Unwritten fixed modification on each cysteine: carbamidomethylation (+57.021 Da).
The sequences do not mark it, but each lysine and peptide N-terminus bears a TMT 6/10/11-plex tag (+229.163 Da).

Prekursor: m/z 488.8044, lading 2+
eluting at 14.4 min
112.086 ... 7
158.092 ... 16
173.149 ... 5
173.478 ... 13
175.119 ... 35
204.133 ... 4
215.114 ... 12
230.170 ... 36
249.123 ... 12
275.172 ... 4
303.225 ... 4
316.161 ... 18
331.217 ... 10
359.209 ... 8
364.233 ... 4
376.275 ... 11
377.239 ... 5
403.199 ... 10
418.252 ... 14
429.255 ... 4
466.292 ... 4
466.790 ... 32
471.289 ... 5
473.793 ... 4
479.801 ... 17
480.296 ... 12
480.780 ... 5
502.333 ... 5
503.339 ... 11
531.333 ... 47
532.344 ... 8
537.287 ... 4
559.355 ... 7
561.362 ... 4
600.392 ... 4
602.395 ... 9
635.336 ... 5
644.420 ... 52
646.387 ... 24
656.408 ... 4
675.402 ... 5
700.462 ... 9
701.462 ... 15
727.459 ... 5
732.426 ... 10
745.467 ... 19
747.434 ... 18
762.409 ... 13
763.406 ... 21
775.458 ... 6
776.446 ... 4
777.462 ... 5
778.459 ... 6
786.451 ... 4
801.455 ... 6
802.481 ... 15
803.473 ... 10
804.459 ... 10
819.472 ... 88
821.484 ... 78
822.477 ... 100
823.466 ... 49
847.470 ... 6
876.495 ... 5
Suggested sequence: TSLLTGR
Chance of being right: 99%
Runners-up: none found
Formula: C39[13C]4H78N11[15N]O13 | Monoisotopic mass: 975.5916 Da | Precursor mass error: +2.7 ppm | Share of listed intensity explained: 35% | Bond coverage: 6 of 6 | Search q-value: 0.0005
Fragment ions: 112.086: immonium R-NH3; 158.092: y1-NH3; 175.119: y1; 215.114: y2-NH3; 230.170: tag ion; 303.225: a1; 316.161: y3-NH3; 331.217: b1; 418.252: b2; 479.801: parent-H2O++; 503.339: a3; 531.333: b3; 559.355: y5; 644.420: b4; 646.387: y6; 727.459: b5-H2O; 745.467: b5; 802.481: b6

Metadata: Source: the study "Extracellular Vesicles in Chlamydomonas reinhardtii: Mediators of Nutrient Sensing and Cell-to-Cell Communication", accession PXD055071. Organism of origin: Chlamydomonas reinhardtii. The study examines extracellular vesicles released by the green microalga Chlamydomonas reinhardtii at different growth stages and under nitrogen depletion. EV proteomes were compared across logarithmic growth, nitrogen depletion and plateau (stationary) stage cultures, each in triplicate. Proteolytic enzyme: trypsin. Peptides were fragmented with HCD and the spectra were recorded on Orbitrap Fusion.